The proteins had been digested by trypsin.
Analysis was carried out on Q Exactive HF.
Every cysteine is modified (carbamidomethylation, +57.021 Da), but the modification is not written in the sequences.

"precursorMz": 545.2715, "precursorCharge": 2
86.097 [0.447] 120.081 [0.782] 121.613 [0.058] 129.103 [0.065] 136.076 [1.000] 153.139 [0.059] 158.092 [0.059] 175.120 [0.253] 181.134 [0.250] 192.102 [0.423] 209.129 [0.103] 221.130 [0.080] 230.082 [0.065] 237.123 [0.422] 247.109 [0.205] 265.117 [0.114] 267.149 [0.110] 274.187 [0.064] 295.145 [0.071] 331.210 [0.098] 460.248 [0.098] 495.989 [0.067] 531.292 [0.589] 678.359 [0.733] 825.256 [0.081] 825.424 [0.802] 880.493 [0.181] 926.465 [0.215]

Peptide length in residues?
Peptide length = 9 residues.

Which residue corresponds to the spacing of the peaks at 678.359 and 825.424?
Observed difference: 147.065. Matching residue: phenylalanine (F). Residue mass: 147.068.

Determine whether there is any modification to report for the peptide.
No, none.

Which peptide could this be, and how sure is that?
YTFFAEGVR (confidence 99%)

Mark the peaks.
{"120.081": "immonium F", "136.076": "immonium Y", "158.092": "y1-NH3", "175.120": "y1", "237.123": "a2", "247.109": "b2-H2O", "265.117": "b2", "267.149": "FF-CO internal", "274.187": "y2", "295.145": "FF internal", "331.210": "y3", "460.248": "y4", "531.292": "y5", "678.359": "y6", "825.424": "y7", "926.465": "y8"}

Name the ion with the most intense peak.
The ion immonium Y accounts for m/z 136.076: the immonium ion of tyrosine.

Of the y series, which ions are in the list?
y1, y2, y3, y4, y5, y6, y7 and y8.